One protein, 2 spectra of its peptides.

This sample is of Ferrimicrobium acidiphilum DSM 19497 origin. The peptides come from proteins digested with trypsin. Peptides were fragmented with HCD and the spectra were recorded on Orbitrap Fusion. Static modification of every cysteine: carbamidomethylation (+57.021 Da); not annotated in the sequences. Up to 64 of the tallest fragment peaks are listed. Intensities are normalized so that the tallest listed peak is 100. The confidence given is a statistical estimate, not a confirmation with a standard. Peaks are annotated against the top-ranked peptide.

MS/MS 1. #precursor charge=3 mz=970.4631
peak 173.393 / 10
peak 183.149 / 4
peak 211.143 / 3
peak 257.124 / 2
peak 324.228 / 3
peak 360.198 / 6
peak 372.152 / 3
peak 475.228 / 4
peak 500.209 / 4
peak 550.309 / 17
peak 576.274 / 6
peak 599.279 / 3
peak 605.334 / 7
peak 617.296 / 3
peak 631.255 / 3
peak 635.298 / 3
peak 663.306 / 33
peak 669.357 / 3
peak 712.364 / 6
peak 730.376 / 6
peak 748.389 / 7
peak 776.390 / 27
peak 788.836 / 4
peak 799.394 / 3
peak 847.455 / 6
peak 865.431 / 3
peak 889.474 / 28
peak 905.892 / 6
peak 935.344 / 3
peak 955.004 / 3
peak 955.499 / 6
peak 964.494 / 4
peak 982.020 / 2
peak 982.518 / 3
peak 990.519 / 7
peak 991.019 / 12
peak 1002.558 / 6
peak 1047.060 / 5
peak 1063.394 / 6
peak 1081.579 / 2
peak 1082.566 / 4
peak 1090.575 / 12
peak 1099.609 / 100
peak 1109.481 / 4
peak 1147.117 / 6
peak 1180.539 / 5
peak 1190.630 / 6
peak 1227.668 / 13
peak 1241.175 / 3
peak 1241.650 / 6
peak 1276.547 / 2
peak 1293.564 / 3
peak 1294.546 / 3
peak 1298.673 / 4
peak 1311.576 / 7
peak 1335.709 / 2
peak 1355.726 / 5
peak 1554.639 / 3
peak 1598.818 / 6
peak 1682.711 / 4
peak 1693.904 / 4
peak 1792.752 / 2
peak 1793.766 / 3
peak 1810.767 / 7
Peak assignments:
183.149: int. PI-28
211.143: int. PI
257.124: int. QQ
324.228: int. PIL
360.198: y3
372.152: int. N(+0.98)GAQ
475.228: y4
550.309: y10^2
576.274: y5
605.334: y11-18^2
617.296: b6-18
635.298: b6
663.306: y6
669.357: y12-18^2
730.376: b7-18
748.389: b7
776.390: y7
865.431: y16^2
889.474: y8
1002.558: y9
1099.609: y10
1109.481: b10
1180.539: b11
1227.668: y11
1293.564: b12-18
1294.546: b12-17
1311.576: b12
1355.726: y12
1598.818: y15
1682.711: b16
1792.752: b17-18
1793.766: b17-17
1810.767: b17
Rank 1: FSPTTTLSNCAMN(+0.98)GAQQPILLSTDQGR - 95%

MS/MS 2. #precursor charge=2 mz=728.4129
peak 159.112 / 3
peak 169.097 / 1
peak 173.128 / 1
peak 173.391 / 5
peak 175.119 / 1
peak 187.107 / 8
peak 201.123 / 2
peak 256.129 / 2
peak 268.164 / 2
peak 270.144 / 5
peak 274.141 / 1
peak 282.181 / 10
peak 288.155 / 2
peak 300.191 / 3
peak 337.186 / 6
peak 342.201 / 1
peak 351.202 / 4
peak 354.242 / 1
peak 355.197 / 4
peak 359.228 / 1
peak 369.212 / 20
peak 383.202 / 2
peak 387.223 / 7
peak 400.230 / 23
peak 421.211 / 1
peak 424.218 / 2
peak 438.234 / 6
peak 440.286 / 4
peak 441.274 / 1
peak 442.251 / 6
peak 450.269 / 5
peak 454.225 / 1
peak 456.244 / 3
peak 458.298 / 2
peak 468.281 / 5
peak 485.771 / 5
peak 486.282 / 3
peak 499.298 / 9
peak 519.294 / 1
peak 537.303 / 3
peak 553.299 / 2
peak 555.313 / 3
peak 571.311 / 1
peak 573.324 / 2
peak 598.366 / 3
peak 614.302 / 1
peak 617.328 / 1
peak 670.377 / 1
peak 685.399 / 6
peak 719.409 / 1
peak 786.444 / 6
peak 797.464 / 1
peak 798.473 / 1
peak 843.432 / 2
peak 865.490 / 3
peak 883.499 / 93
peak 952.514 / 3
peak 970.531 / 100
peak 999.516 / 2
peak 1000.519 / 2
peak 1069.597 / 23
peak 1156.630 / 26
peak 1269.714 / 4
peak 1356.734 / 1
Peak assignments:
159.112: a2
169.097: b2-18
173.128: int. SL-28
175.119: y1
187.107: b2
201.123: int. SL
256.129: int. SVS-18
270.144: int. SLS-18
274.141: int. SVS
282.181: b3-18
288.155: int. SLS
300.191: b3
359.228: a4
369.212: b4-18
383.202: y4-17
387.223: b4
400.230: y4
442.251: y9^2
468.281: b5-18
485.771: y10^2
499.298: y5
555.313: b6-18
573.324: b6
598.366: y6
670.377: b7
685.399: y7
719.409: p-18^2
786.444: y8
865.490: y9-18
883.499: y9
952.514: y10-18
970.531: y10
1069.597: y11
1156.630: y12
1269.714: y13
1356.734: y14
Rank 1: VSLSVSPTSVVPGAR - 99%

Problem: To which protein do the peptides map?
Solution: Uncharacterized protein (FEAC_24340, A0A0D8FRA0).

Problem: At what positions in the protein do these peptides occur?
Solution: VSLSVSPTSVVPGAR (124-138), FSPTTTLSNCAMNGAQQPILLSTDQGR (506-532).

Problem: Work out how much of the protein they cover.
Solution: 42 of 683 residues (6%).